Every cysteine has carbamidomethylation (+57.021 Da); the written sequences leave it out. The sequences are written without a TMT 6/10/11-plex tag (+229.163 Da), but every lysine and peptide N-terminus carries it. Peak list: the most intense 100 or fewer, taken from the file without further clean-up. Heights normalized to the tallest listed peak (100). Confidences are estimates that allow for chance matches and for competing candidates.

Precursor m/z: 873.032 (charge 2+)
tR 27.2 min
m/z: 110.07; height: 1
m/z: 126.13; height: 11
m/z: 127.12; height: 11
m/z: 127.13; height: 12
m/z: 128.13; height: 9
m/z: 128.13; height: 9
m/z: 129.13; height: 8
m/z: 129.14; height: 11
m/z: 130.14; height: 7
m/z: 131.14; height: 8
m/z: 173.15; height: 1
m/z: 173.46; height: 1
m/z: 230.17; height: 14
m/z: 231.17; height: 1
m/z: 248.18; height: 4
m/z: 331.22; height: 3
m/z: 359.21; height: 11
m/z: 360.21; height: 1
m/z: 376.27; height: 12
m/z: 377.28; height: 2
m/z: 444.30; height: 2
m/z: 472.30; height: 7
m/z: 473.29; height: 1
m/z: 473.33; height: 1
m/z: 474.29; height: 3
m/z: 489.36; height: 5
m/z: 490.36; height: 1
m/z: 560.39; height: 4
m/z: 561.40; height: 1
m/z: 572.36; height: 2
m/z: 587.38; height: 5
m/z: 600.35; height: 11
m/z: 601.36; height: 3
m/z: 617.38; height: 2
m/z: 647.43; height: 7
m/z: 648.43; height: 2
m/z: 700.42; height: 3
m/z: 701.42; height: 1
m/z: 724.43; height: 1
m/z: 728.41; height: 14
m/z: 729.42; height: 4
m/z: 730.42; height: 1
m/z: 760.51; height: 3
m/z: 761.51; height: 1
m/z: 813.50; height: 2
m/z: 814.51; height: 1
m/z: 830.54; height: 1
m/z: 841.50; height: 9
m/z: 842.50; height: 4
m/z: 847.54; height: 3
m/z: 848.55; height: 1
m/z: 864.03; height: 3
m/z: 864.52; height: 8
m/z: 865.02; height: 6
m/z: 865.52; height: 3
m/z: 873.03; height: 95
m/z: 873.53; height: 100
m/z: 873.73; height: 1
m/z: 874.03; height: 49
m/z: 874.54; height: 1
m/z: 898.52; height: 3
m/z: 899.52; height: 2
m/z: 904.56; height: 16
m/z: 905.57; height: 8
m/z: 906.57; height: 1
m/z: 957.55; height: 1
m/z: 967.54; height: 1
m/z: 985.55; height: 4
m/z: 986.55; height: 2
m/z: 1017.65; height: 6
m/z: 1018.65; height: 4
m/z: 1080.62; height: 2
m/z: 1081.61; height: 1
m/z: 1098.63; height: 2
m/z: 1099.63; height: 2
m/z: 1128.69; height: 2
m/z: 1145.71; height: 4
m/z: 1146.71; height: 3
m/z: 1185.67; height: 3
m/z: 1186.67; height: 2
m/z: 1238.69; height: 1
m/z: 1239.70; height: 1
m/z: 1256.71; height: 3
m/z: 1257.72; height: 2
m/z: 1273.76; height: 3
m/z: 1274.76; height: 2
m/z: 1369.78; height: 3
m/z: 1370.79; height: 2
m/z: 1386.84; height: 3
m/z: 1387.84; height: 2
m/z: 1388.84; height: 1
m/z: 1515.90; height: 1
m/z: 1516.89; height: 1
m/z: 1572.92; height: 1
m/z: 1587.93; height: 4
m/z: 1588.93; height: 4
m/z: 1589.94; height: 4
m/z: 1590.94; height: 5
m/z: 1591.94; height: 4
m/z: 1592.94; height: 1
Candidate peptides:
1. ELQQIGSLSALK | very strong, 99%
Mods: only the fixed ones
Molecular formula: C72[13C]8H139N17[15N]2O23
Calculated mass: 1744.0500 Da
Matched intensity: 93%
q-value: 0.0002
Source protein: Carbamoyl phosphate synthase arginine-specific large chain, mitochondrial (CTHT_0009410, G0S0B3)
Location: 549-560
Organism: Chaetomium thermophilum
Precursor neutral mass: 1744.049 Da
Fragment assignments: 126.13 -> reporter | 127.12 -> reporter | 127.13 -> reporter | 128.13 -> reporter | 128.13 -> reporter | 129.13 -> reporter | 129.14 -> reporter | 130.14 -> reporter | 131.14 -> reporter | 230.17 -> tag ion | 231.17 -> tag ion isotope | 331.22 -> a1 | 359.21 -> b1 | 360.21 -> b1 isotope | 376.27 -> y1 | 377.28 -> y1 isotope | 444.30 -> a2 | 472.30 -> b2 | 473.29 -> b2 isotope | 489.36 -> y2 | 490.36 -> y2 isotope | 560.39 -> y3 | 561.40 -> y3 isotope | 572.36 -> a3 | 600.35 -> b3 | 601.36 -> b3 isotope | 647.43 -> y4 | 648.43 -> y4 isotope | 700.42 -> a4 | 701.42 -> a4 isotope | 728.41 -> b4 | 729.42 -> b4 isotope | 730.42 -> b4 2nd isotope | 760.51 -> y5 | 761.51 -> y5 isotope | 813.50 -> a5 | 814.51 -> a5 isotope | 841.50 -> b5 | 842.50 -> b5 isotope | 847.54 -> y6 | 848.55 -> y6 isotope | 864.03 -> parent-H2O(2+) | 864.52 -> parent-NH3(2+) | 865.02 -> parent-NH3(2+) isotope | 865.52 -> parent-NH3(2+) 2nd isotope | 873.03 -> parent(2+) | 873.53 -> parent(2+) isotope | 874.03 -> parent(2+) 2nd isotope | 874.54 -> parent(2+) 3rd isotope | 898.52 -> b6 | 899.52 -> b6 isotope | 904.56 -> y7 | 905.57 -> y7 isotope | 906.57 -> y7 2nd isotope | 957.55 -> a7 | 967.54 -> b7-H2O | 985.55 -> b7 | 986.55 -> b7 isotope | 1017.65 -> y8 | 1018.65 -> y8 isotope | 1080.62 -> b8-H2O | 1098.63 -> b8 | 1099.63 -> b8 isotope | 1128.69 -> y9-NH3 | 1145.71 -> y9 | 1146.71 -> y9 isotope | 1185.67 -> b9 | 1186.67 -> b9 isotope | 1238.69 -> b10-H2O | 1239.70 -> b10-H2O isotope | 1256.71 -> b10 | 1257.72 -> b10 isotope | 1273.76 -> y10 | 1274.76 -> y10 isotope | 1369.78 -> b11 | 1370.79 -> b11 isotope | 1386.84 -> y11 | 1387.84 -> y11 isotope | 1388.84 -> y11 2nd isotope

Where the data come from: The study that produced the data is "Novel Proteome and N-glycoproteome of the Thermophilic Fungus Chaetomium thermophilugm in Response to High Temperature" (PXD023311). This sample is of Thermochaetoides thermophila origin. Sample conditions: strain: CGMCC 3.17990; material: mycelium; medium: CCM medium; time: 3 days growth; temperature: 30, 50 and 55 °C mixed in one TMT set; fraction: 14. Proteins were cut into peptides with trypsin. For these measurements the instrument was Q Exactive Plus and fragmentation was done by HCD.